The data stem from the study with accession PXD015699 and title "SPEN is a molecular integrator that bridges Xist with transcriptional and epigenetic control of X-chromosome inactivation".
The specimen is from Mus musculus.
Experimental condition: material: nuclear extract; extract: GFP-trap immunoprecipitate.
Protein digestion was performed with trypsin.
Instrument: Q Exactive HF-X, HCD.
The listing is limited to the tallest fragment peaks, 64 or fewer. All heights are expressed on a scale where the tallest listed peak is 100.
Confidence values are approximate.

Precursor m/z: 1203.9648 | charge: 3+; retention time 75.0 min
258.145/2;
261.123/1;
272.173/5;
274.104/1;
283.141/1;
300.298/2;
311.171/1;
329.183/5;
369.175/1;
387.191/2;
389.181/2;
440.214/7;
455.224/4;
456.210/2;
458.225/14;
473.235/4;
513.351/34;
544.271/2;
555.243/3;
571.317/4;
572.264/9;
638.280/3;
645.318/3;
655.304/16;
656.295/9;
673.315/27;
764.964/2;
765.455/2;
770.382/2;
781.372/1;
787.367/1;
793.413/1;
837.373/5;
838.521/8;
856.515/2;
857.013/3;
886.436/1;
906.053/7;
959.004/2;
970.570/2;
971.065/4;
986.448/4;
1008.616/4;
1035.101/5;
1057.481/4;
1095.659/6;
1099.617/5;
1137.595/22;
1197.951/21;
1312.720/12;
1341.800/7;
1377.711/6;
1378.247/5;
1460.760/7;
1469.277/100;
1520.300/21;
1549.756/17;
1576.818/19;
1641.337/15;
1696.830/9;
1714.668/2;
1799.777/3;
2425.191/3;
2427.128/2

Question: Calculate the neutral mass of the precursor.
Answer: Mass (neutral) 3608.873 Da, computed as (m/z − 1.00728) × 3.

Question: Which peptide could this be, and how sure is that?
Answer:
1) AEKENTPSEANLQEEEVRTLFVSGLPLDIKPR (prob. 99%)

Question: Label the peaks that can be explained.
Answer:
- y2, 272.173
- y4, 513.351
- y7, 838.521
- y9, 1008.616
- y10, 1095.659
- y12, 1341.800
- y15++, 856.515
- y16++, 906.053
- y17++, 970.570
- y18++, 1035.101
- y19++, 1099.617
- y23++, 1312.720
- y26++, 1469.277
- y28++, 1576.818
- y29++, 1641.337
- b3, 329.183
- b4, 458.225
- b5, 572.264
- b6, 673.315
- b7, 770.382
- b9, 986.448
- b10, 1057.481
- b16, 1799.777
- y26-NH3++, 1460.760
- b3-H2O, 311.171
- b4-H2O, 440.214
- b5-NH3, 555.243
- b6-H2O, 655.304
- b6-NH3, 656.295
- a5, 544.271
- a6, 645.318
- prec-H2O+++, 1197.951
- internal EK, 258.145
- internal EKE-H2O, 369.175
- internal EKE, 387.191
- internal KENT, 473.235
- y15++ isotope, 857.013
- y17++ isotope, 971.065

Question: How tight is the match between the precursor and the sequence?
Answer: Expected m/z 1203.9635; deviation +1.1 ppm.

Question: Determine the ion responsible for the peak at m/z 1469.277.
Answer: The identity of the m/z 1469.277 peak is y26++: the last 26 residues (PSEANLQEEEVRTLFVSGLPLDIKPR), charge 2+.

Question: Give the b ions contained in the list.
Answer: b3, b4, b5, b6, b7, b9, b10 and b16.

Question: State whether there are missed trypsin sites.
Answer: Missed cleavages: 2; C-terminal to K3 and R18.